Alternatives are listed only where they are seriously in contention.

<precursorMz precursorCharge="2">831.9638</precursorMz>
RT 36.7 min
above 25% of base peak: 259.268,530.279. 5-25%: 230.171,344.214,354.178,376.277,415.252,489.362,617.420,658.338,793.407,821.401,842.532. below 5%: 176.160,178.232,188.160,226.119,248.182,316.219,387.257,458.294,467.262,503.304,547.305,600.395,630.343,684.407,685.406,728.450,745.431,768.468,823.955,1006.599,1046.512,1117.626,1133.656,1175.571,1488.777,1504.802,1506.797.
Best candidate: (+229.16)-NADQYPQQIK(+229.16)
Confidence: 0.99
Modifications: a TMT 6/10/11-plex tag on the N-terminus and a TMT 6/10/11-plex tag on K10
Molecular formula: C68[13C]8H121N17[15N]2O22
Precursor mass error: -0.7 ppm
Bonds covered: 8 of 9
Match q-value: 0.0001
Protein: Uncharacterized protein YwcH (ywcH, P39606)
Position in protein: 127-136
Organism: Bacillus subtilis
Observed mass: 1661.913 Da
Peak annotations: 376.28: y_1, 489.36: y_2, 617.42: y_3, 842.53: y_5, 503.30: y_6^2, 1133.66: y_7, 344.21: b_1, 415.25: b_2, 530.28: b_3, 658.34: b_4, 821.40: b_5, 1046.51: b_7, 600.40: y_3-17, 728.45: y_4-17, 316.22: a_1, 387.26: a_2, 630.34: a_4, 793.41: a_5, 226.12: internal-PQ, 354.18: internal-PQQ, 467.26: internal-PQQI, 230.17: whole tag

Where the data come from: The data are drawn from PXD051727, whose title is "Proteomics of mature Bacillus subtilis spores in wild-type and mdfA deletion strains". The biological source of the sample is Bacillus subtilis PY79. The study asks how metabolic differentiation during sporulation, which depends on the mdfA (yjbA) gene, affects the proteome of mature Bacillus subtilis spores. Wild-type and mdfA deletion spores were labelled with two TMT10plex tags (129C and 130N), combined, and split into eight high-pH reversed-phase fractions. Sample conditions: strain: PY79; material: mature spores; extract: high pH reversed-phase peptide fraction; fraction: 3. The enzyme used for digestion was trypsin. Instrument: Orbitrap Fusion.